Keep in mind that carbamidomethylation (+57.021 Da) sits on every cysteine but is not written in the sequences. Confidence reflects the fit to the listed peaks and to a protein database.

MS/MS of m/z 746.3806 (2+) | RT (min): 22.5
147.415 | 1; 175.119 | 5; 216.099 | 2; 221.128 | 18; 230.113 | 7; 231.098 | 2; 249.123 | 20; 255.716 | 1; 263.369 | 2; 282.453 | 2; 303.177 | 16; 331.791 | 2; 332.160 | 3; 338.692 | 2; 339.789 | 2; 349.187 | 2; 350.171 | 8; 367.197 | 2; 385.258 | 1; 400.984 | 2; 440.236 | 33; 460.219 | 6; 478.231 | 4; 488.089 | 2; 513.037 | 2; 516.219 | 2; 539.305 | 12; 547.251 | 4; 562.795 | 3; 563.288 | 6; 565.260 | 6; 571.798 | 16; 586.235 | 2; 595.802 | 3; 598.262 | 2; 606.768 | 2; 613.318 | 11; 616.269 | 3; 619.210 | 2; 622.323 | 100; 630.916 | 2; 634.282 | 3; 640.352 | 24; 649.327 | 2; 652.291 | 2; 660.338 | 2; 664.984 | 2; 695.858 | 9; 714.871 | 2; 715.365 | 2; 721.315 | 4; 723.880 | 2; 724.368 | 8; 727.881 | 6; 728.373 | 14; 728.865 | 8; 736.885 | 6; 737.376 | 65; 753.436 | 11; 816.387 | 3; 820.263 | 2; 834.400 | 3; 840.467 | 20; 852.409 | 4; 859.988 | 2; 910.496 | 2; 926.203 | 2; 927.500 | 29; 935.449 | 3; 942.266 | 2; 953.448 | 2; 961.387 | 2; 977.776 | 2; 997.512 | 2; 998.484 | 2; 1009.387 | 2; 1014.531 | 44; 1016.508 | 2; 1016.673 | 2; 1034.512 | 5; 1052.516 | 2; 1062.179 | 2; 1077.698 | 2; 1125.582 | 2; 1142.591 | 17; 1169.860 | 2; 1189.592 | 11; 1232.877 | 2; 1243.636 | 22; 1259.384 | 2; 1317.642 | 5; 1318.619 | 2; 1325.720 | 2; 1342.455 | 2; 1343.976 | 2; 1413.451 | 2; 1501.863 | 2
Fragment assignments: y11(2+) at 622.323; precursor-H2O(2+) at 737.376; y9 at 1014.531; y3 at 440.236; y8 at 927.500; y5 at 640.352; y11 at 1243.636; b2 at 249.123; y7 at 840.467; a2 at 221.128; y10 at 1142.591; y10(2+) at 571.798; y2 at 303.177; y4 at 539.305; y11-H2O(2+) at 613.318; y6 at 753.436; b11 at 1189.592; y12(2+) at 695.858; b3 at 350.171; int TQ at 230.113; b5 at 565.260; y10-NH3(2+) at 563.288; b4-H2O at 460.219; b12 at 1317.642; b10-H2O at 1034.512; y1 at 175.119; b4 at 478.231; b7-H2O at 721.315; b5-H2O at 547.251; b8 at 852.409; b9-H2O at 935.449; b3-H2O at 332.160; b8-H2O at 834.400; y10-H2O(2+) at 562.795; b6-H2O at 634.282; b6 at 652.291; b9 at 953.448; y9-NH3 at 997.512; int QS at 216.099; b10 at 1052.516
Best candidate: TFTQSSSLTVHQR
Certainty: 99%
Other candidates: n/a
Mods: none | Formula: C63H102N20O22 | Precursor mass error: -0.7 ppm | Intensity explained: 81% | Bonds covered: 12 of 12

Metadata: Experimental condition: run type: standard. Acquired with HCD fragmentation. The peptides are synthetic standards.